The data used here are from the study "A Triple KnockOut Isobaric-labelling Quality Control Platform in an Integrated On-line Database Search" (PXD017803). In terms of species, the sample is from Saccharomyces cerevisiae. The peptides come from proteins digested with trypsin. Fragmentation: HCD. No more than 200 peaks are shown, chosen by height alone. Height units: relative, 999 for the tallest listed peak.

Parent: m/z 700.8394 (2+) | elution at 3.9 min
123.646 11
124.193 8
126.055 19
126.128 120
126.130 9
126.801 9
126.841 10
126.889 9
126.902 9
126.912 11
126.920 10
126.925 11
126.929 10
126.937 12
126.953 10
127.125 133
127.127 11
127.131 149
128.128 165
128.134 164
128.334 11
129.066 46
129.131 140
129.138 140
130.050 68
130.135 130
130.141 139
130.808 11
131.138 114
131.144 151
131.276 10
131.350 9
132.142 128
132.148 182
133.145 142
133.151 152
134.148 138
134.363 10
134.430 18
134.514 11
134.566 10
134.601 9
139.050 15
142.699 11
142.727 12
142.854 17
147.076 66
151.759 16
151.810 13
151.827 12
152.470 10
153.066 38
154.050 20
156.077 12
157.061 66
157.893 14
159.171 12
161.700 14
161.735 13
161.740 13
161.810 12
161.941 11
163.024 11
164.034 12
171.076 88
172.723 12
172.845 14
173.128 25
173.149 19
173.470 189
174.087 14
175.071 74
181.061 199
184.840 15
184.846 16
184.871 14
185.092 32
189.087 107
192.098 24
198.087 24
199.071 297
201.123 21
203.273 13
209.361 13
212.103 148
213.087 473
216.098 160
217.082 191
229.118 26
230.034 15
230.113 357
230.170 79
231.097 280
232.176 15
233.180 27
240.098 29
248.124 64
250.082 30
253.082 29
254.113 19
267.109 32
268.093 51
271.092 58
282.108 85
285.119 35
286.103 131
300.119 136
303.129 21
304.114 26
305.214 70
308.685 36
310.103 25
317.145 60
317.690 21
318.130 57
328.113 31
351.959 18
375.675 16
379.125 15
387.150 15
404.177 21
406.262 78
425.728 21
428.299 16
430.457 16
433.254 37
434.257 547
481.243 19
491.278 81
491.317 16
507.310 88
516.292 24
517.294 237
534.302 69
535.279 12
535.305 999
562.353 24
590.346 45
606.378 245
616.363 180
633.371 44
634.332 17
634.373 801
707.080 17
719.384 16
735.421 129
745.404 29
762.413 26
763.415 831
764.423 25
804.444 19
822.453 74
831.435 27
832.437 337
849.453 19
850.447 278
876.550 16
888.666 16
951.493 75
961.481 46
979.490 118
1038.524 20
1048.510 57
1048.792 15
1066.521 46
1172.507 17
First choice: [iTRAQ8plex]-ETVESESSQT, 99%
Modified residues: an iTRAQ 8-plex tag on the N-terminus | Elemental formula: C49[13C]7H93N14[15N]O26 | Calculated mass: 1399.6621 Da | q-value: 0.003 | Taxon: Saccharomyces cerevisiae | Specificity: one end was not made by the enzyme | Order taken from the database: Q9-T10
Identified fragments:
147.076: SS-CO internal
157.061: SS-H2O internal
173.128: TV-CO internal
175.071: SS internal
189.087: ES-CO internal
198.087: SQ-H2O internal
199.071: ES-H2O internal
201.123: TV internal
216.098: SQ internal
217.082: ES internal
229.118: VE internal
230.113: y2-H2O
231.097: y2-NH3
248.124: y2
285.119: SSQ-H2O internal
286.103: SES-H2O internal
303.129: SSQ internal
304.114: SES internal
305.214: cleaved tag
317.145: y3-H2O
318.130: y3-NH3
404.177: y4-H2O
406.262: a1
434.257: b1
507.310: a2
517.294: b2-H2O
535.305: b2
606.378: a3
616.363: b3-H2O
634.373: b3
735.421: a4
745.404: b4-H2O
763.415: b4
764.423: b4 isotope
822.453: a5
832.437: b5-H2O
850.447: b5
951.493: a6
961.481: b6-H2O
979.490: b6
1038.524: a7
1048.510: b7-H2O
1066.521: b7